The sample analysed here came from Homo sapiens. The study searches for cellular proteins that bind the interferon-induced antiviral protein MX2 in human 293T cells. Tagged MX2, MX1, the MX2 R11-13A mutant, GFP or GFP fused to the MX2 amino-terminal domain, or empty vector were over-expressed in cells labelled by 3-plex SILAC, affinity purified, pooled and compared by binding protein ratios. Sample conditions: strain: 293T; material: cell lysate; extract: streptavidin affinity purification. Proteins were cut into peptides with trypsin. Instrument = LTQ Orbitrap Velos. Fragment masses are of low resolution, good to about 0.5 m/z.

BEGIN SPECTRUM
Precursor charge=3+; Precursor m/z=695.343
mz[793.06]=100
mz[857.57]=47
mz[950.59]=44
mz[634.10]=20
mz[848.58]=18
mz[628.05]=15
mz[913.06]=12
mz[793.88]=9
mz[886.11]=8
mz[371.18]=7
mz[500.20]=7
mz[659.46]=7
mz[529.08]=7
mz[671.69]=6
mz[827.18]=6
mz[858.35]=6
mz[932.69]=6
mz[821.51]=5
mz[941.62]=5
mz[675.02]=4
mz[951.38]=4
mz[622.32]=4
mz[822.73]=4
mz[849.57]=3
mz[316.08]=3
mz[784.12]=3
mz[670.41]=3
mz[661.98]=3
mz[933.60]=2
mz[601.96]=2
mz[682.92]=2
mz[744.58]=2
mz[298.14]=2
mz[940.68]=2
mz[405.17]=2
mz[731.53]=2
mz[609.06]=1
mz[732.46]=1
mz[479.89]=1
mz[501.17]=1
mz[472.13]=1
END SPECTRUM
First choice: ALE[Carbamidomethyl]EPAVDMLHTVTDMVR [tentative] or [Carbamidomethyl]-ALEEPAVDMLHTVTDMVR [speculative]
Too few site-determining ions to place the modification firmly.
Precursor neutral mass: 2083.007 Da
Explained peaks (best match): 793.06 [y(14)++] | 857.57 [y(15)++] | 950.59 [y(16)++] | 634.10 [y(16)+++] | 848.58 [y(15)-H2O++] | 628.05 [y(16)-H2O+++] | 371.18 [b(3)] | 500.20 [b(4)] | 659.46 [y(11)++] | 821.51 [y(7)] | 601.96 [y(10)++] | 682.92 [b(12)++] | 744.58 [y(13)++] | 501.17 [b(4) 13C]